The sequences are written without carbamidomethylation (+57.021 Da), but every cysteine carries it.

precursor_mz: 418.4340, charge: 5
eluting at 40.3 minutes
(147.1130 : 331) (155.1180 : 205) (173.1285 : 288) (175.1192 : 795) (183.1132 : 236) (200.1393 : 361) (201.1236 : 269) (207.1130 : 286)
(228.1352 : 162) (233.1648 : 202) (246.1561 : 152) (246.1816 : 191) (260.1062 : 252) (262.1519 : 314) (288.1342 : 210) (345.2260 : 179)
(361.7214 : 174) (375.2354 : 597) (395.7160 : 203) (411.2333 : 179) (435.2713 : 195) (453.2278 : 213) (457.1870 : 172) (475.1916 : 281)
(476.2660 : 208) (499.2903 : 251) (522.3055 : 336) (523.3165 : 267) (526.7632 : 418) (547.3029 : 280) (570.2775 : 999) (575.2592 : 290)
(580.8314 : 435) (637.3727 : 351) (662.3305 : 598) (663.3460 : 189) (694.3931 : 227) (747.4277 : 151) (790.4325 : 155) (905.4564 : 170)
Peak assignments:
147.1130 → y1 +K
246.1816 → y2 +V
173.1285 → y3^2 +V
747.4277 → y6 +HQH
523.3165 → y9^2 +GKL
580.8314 → y10^2 +D
637.3727 → y11^2 +L
694.3931 → y12^2 +N
260.1062 → b2 +VC
457.1870 → b4-18
Possible identities:
1. VCQSLINLDGKLHQHVVK (confident)
Molecular formula: C91H154N28O26S | Intensity explained: 23% | Residues the ladder does not order: V1-C2, Q3-I6, G10-L12, H13-H15

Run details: Species listed for the study: Homo sapiens and Mus musculus. Conditions of this sample: strain: hiPSC-derived induced neurons; material: induced neurons; time: 3 weeks; extract: postsynaptic density fraction. The peptides result from digestion with trypsin. Instrument: Q Exactive; fragmentation: HCD.